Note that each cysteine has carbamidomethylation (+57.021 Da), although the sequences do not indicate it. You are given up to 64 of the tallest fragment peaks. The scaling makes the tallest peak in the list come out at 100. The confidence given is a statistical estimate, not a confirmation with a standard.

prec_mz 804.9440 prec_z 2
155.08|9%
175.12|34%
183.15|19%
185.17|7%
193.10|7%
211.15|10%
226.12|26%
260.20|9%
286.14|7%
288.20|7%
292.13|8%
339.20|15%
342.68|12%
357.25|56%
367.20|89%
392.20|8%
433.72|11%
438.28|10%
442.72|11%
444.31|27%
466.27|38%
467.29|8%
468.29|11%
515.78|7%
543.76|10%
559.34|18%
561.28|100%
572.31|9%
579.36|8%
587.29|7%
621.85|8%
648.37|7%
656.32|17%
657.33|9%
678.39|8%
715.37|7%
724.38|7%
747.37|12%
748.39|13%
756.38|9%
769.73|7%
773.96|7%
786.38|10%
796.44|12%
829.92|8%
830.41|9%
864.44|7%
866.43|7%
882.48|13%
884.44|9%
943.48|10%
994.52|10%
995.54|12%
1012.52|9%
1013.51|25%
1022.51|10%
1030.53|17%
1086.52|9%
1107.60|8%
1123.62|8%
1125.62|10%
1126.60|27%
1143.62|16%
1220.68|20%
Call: D[-18.0106]GVLVINIEDDRIR - 85%
Mods: dehydration on D1 | Formula: C69H117N21O23 | Intensity explained: 45% | Bonds covered: 8 of 13 | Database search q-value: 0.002 | Measured neutral mass: 1607.873 Da | Order not shown by the fragments: D1-V3, N7-D10
What each peak is:
175.12 y1
226.12 a3
288.20 y2
339.20 a4
367.20 b4
438.28 a5
444.31 y3
466.27 b5
515.78 y8++
559.34 y4
572.31 y9++
579.36 b6
621.85 y10++
657.33 y5-NH3
678.39 y11++
786.38 y6-NH3
796.44 p-NH3++
1012.52 y8-H2O
1013.51 y8-NH3
1030.53 y8
1125.62 y9-H2O
1126.60 y9-NH3
1143.62 y9

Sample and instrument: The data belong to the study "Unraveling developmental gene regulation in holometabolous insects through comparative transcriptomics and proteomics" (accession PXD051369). Sample from Bombyx mori. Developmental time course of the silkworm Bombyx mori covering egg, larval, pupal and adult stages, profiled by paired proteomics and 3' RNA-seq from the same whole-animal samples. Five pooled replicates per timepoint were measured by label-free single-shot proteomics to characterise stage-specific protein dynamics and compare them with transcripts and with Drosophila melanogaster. Recorded for this sample: material: whole animal; time: egg, freshly laid (white); stage: egg. enzyme=trypsin. Measured on Orbitrap Exploris 480 (HCD).